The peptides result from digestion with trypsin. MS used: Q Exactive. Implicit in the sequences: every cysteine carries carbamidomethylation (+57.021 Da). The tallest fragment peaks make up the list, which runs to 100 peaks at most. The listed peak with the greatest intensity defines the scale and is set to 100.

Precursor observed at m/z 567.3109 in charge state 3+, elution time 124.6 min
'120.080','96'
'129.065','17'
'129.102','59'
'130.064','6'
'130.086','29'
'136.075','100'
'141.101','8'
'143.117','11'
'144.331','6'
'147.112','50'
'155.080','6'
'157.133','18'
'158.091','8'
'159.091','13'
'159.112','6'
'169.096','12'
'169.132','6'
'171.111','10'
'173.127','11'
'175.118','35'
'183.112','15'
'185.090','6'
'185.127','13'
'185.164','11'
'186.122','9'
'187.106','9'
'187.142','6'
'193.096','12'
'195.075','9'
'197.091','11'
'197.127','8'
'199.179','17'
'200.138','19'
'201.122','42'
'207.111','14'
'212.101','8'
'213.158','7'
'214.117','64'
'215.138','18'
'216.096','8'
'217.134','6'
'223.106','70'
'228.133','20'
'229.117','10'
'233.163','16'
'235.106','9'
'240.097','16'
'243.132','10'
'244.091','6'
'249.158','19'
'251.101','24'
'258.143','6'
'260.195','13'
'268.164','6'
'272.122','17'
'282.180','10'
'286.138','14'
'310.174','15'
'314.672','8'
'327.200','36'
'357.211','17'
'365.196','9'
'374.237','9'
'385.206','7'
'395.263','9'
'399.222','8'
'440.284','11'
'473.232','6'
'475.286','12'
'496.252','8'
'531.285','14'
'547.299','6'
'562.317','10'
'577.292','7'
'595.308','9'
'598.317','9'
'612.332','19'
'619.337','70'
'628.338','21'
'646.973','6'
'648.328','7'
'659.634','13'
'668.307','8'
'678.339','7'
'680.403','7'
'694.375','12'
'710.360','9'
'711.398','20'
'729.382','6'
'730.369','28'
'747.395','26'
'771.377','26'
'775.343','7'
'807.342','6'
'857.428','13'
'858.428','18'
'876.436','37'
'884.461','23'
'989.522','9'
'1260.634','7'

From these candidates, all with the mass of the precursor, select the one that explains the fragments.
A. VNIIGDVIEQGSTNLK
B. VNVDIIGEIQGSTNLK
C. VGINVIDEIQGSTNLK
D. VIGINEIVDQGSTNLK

A - VNIIGDVIEQGSTNLK.

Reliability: 0.99
Peak labels:
129.102	y(1)-H2O
130.086	y(1)-NH3
147.112	y(1)
186.122	a(2)
197.091	b(2)-NH3
214.117	b(2)
260.195	y(2)
272.122	int. GDV
286.138	int. IGD
310.174	y(6)++
327.200	b(3)
357.211	y(3)-NH3
365.196	y(7)-H2O++
374.237	y(3)
385.206	int. IGDV
399.222	int. IIGD
440.284	b(4)
475.286	y(4)
562.317	y(5)
595.308	b(6)-NH3
612.332	b(6)
619.337	y(6)
694.375	b(7)-NH3
711.398	b(7)
729.382	y(7)-H2O
730.369	y(7)-NH3
747.395	y(7)
858.428	y(8)-H2O
876.436	y(8)
989.522	y(9)
1260.634	y(12)